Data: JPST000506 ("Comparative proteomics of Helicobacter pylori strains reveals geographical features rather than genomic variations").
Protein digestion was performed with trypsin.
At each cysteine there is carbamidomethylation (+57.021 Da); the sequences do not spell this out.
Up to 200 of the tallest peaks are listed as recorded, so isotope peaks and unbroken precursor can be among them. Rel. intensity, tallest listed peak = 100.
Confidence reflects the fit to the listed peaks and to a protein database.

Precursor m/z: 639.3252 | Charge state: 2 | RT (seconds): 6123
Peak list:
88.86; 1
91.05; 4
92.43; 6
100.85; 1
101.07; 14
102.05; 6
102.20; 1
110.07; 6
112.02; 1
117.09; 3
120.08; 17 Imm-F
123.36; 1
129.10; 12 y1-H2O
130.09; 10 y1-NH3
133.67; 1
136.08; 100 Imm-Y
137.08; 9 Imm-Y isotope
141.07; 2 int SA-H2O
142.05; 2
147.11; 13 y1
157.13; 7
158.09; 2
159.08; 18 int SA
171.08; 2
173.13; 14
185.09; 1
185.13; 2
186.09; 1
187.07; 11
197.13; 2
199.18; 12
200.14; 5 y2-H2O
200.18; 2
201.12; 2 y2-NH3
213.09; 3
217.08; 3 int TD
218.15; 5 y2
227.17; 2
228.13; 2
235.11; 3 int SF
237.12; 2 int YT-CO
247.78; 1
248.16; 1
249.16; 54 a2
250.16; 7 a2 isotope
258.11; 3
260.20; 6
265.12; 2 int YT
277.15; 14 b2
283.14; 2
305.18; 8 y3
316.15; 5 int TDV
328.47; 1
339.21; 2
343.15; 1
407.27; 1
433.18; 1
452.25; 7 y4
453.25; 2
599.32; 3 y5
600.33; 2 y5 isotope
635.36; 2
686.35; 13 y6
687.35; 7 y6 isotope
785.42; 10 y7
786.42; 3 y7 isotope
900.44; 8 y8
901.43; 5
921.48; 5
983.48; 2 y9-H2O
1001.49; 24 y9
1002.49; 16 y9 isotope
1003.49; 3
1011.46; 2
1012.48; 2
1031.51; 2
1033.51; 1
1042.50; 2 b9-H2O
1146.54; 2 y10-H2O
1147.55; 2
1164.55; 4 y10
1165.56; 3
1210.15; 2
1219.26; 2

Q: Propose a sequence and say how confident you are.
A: IYTDVSFFSAK (confidence 99%)

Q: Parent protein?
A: Polyphosphate kinase (ppk, Q9ZM10, Helicobacter pylori), residues 463 to 473.

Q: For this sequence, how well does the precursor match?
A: The calculated value is m/z 639.3243, and the resulting error is +1.5 ppm.

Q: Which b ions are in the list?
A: b2.

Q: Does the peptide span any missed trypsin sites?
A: None.